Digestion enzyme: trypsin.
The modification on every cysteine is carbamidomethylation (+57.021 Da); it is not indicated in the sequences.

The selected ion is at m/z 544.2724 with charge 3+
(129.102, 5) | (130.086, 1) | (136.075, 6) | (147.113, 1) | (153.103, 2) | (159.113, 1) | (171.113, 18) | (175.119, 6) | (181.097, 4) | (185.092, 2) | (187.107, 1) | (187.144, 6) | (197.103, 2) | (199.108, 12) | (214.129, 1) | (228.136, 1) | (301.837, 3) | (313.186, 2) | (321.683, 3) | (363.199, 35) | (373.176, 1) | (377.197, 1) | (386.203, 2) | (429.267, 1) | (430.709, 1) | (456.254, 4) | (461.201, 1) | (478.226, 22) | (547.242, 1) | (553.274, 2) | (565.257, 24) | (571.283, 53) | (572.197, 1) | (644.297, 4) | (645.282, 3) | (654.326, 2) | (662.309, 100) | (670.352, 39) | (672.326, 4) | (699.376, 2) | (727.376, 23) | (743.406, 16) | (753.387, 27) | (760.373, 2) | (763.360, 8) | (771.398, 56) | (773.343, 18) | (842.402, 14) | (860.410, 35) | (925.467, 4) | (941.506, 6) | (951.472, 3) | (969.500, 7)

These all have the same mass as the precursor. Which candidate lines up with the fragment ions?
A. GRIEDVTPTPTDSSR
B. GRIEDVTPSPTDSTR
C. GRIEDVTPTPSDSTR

GRIEDVTPTPSDSTR, choice C. Per candidate, the matched b and y ions number 13 for A, 12 for B and 15 for C.

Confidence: 0.99
Fragment assignments:
mz,ion
171.11,int TP-CO
175.12,y1
181.10,int TP-H2O
185.09,int PS
197.10,b2-NH3
199.11,int TP
214.13,b2
363.20,y3
373.18,y7-H2O²⁺
377.20,b7-H2O²⁺
386.20,b7²⁺
430.71,y8²⁺
456.25,b4
461.20,y4-NH3
478.23,y4
547.24,y5-H2O
553.27,b5-H2O
565.26,y5
571.28,b5
644.30,y6-H2O
645.28,y6-NH3
662.31,y6
670.35,b6
743.41,a7
753.39,b7-H2O
763.36,y7
771.40,b7
842.40,y8-H2O
860.41,y8
941.51,a9
969.50,b9